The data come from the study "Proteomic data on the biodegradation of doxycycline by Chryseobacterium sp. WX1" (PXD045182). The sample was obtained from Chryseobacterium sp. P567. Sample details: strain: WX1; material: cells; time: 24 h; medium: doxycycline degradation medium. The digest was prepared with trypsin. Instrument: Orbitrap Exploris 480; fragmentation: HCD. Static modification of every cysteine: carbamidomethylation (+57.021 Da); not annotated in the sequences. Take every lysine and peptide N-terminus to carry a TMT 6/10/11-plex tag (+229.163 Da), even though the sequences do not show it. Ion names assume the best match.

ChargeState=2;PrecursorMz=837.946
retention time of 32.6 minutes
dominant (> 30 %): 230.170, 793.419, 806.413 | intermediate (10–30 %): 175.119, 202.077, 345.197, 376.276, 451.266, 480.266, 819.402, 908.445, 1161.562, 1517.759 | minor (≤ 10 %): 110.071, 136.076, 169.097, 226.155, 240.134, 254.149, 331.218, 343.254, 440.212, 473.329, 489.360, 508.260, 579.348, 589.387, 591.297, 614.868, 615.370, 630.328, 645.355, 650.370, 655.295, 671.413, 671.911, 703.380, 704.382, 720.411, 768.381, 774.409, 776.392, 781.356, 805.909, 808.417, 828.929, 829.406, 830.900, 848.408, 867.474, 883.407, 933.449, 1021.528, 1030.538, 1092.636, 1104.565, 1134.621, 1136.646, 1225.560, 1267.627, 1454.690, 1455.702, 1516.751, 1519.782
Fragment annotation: tag ion 230.17, y(1) 376.28, immonium Y 136.08, b(1) 331.22, b(3) 645.36, y(5) 867.47, y(6) 1030.54, b(4) 808.42, y(4) 720.41, y(4)-17 703.38
Best candidate: TWQYFQSEK (probable)
Monoisotopic mass: 1673.8819 Da
Explained intensity: 14%
Cleavages seen: 5 of 8
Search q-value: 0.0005
From protein: Uncharacterized protein (EU348_18375, A0A411DRN7)
Order not shown by the fragments: W2-Q3, Q6-E8